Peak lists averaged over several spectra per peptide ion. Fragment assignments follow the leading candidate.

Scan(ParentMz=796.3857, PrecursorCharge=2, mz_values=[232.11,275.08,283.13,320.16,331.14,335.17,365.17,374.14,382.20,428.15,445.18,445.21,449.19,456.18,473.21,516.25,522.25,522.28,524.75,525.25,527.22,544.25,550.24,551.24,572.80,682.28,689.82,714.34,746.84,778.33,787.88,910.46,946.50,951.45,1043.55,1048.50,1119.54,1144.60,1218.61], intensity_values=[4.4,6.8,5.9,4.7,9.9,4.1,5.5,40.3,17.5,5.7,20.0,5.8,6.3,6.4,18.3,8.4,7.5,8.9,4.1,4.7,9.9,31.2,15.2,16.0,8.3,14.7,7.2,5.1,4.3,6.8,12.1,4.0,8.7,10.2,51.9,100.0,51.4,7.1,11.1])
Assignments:
- 335.17: y3 +MGK
- 551.24: y5 +TD
- 682.28: y6 +M
- 951.45: y9 +GVI
- 1048.50: y10 +P
- 524.75: y10(2+)
- 1119.54: y11 +A
- 1218.61: y12 +V
- 689.82: y13(2+) +C[Carbamidomethyl]
- 746.84: y14(2+) +N
- 374.14: b3 +VNC[Carbamidomethyl]
- 473.21: b4 +V
- 544.25: b5 +A
- 910.46: b9
- 778.33: y7-NH3
- 456.18: b4-NH3
- 527.22: b5-NH3
- 445.21: a4
- 516.25: a5
- 275.08: internal NC[Carbamidomethyl]
- 331.14: internal C[Carbamidomethyl]VA
- 445.18: internal NC[Carbamidomethyl]VA
- 525.25: y10(2+) M+1
Suggested sequence: VNC[Carbamidomethyl]VAPGVIMTDMGK (secure, 99%)
Modifications: carbamidomethylation on C3
Elemental formula: C66H114N18O21S3
Monoisotopic mass: 1590.7568 Da
Backbone bonds with an ion: 9 of 14

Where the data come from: Taxonomy: Zea mays. MS2 fragmentation method: CID.